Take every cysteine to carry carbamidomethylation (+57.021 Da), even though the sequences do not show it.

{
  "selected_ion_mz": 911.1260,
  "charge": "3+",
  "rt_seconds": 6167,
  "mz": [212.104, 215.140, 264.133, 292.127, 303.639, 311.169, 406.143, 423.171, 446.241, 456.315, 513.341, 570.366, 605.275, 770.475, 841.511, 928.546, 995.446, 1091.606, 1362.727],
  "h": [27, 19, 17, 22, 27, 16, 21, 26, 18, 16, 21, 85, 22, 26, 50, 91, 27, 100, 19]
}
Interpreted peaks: 456.32 [y4] | 513.34 [y5 +G] | 570.37 [y6 +G] | 770.48 [y8 +SL] | 841.51 [y9 +A] | 928.55 [y10 +S] | 1091.61 [y11 +Y] | 292.13 [b2 +QY] | 423.17 [b3 +M] | 995.45 [b9] | 406.14 [b3-NH3] | 605.28 [b5-H2O] | 264.13 [a2] | 212.10 [int. PN] | 215.14 [int. TL] | 311.17 [int. GGPV]
What it could be:
1. QYMVTVGTDPNYGTLYSASLGGPVIK [good, 90%]
Mods: none
Chemical formula: C123H191N29O39S
Precursor error: -0.5 ppm
Share of listed intensity explained: 90%
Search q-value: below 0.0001
Residues whose order the peaks leave open: Q1-Y2, V4-D9, P10-L15, S19-L20, P23-K26

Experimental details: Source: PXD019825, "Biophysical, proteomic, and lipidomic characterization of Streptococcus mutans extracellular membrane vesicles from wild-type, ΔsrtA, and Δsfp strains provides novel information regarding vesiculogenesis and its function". Taxonomy: Streptococcus mutans serotype C. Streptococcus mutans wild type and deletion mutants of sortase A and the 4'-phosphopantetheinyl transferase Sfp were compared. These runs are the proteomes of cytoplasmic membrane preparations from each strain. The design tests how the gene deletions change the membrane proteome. Recorded for this sample: material: cytoplasmic membrane; medium: Terleckyj defined medium; genotype: sfp deletion. Digestion of the proteins employed trypsin. Analysis was carried out on Q Exactive HF.